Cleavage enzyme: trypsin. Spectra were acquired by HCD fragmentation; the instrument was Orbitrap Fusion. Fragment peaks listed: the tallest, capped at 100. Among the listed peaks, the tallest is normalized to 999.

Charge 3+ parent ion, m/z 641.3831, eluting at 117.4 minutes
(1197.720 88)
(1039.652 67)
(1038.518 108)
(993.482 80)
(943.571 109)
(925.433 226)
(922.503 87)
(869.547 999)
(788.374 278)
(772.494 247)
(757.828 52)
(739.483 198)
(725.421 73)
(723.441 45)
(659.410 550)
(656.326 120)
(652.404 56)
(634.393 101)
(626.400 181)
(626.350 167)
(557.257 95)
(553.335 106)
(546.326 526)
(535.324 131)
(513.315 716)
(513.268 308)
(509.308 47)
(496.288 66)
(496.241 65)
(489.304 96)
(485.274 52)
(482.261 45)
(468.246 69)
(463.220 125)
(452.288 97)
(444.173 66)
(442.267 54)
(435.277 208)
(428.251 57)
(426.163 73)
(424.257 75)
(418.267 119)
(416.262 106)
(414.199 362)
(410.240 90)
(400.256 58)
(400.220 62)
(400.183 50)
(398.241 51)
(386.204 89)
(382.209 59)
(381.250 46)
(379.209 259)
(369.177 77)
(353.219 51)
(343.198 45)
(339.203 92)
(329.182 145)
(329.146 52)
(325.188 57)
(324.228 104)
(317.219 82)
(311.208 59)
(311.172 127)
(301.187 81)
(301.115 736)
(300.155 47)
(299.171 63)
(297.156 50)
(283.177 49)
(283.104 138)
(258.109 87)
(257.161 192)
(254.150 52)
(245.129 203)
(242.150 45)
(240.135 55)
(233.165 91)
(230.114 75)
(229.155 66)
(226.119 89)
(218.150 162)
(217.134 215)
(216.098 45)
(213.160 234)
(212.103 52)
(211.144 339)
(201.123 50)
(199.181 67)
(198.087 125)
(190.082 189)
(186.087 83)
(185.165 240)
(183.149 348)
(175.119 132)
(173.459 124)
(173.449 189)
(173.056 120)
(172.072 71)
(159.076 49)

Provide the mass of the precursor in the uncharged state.
Multiplying (m/z − 1.00728) by 3 gives a neutral mass of 1921.127 Da.

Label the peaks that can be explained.
218.15 [y2 +AK], 317.22 [y3 +V], 418.27 [y4 +T], 489.30 [y5 +A], 546.33 [y6 +G], 659.41 [y7 +I], 772.49 [y8 +L], 869.55 [y9 +P], 435.28 [y9^2], 1039.65 [y11 +GL], 1197.72 [y13 +GT], 173.06 [b2 +DG], 301.12 [b3 +Q], 414.20 [b4 +I], 513.27 [b5 +V], 626.35 [b6 +I], 725.42 [b7 +V], 201.12 [y2-NH3], 400.26 [y4-H2O], 283.10 [b3-H2O], 496.24 [b5-NH3], 922.50 [b10-H2O], 386.20 [a4], 485.27 [a5], 198.09 [internal GTG-H2O], 212.10 [internal GAT-H2O], 216.10 [internal GTG], 230.11 [internal GAT], 242.15 [internal IGA], 299.17 [internal GQI], 324.23 [internal LPL], 329.18 [internal GTGL], 343.20 [internal IGAT], 381.25 [internal GLPL], 398.24 [internal GQIV], 452.29 [internal PLIGA], 553.34 [internal PLIGAT]

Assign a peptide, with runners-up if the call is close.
{"DGQIVIVGTGLPLIGATVAK": "99%"}
Probably mixed in: AGEADLVIAGGTESMSGAGFILPGAIR, charge 4, m/z 640.83; its peaks: 175.12 [y1], 258.11 [b3], 329.15 [b4], 416.26 [y4], 444.17 [b5], 513.32 [y5], 557.26 [b6], 626.40 [y6], 656.33 [b7], 739.48 [y7], 943.57 [y9]